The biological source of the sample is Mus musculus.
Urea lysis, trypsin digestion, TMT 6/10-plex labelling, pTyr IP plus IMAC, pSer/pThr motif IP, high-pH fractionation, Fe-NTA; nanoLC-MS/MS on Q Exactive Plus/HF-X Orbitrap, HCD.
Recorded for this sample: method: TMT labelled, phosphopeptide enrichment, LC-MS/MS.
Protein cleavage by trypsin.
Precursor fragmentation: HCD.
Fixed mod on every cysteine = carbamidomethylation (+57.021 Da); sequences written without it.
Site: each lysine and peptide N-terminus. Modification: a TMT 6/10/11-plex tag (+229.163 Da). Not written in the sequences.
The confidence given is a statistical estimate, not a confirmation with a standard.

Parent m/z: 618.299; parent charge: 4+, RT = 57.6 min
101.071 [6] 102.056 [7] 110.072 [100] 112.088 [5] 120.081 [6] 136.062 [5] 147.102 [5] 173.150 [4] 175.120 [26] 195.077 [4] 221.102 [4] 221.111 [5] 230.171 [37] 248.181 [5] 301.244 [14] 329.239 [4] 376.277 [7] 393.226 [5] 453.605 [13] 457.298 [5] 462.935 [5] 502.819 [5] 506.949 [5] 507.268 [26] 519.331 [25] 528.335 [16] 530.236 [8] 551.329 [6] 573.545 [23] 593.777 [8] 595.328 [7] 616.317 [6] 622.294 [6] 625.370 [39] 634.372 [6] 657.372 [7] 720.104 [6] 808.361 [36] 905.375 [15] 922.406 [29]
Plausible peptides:
* VQAM[Oxidation]KS[Phospho]PDHNGEDNFAR: 99%
Mods: oxidation on M4 and phosphorylation on S6
Elemental formula: C95[13C]8H163N28[15N]2O36PS
Calculated mass: 2469.1514 Da
Intensity explained: 65%
Backbone bonds with an ion: 10 of 16
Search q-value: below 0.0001
From protein: Tyrosine-protein phosphatase non-receptor type 12 (Ptpn12, P35831)
Location: 14-30
Protein's organism: Mus musculus
Precursor neutral mass: 2469.167 Da
Peak identities: 101.071 = immonium Q | 102.056 = immonium E | 110.072 = immonium H | 112.088 = immonium R-NH3 | 120.081 = immonium F | 175.120 = y1 | 230.171 = cleaved tag | 301.244 = a1 | 329.239 = b1 | 393.226 = y3 | 457.298 = b2 | 507.268 = y4 | 528.335 = b3 | 530.236 = y9 2+ | 551.329 = b6-H3PO4 2+ | 622.294 = y5 | 808.361 = y7 | 905.375 = y8-NH3 | 922.406 = y8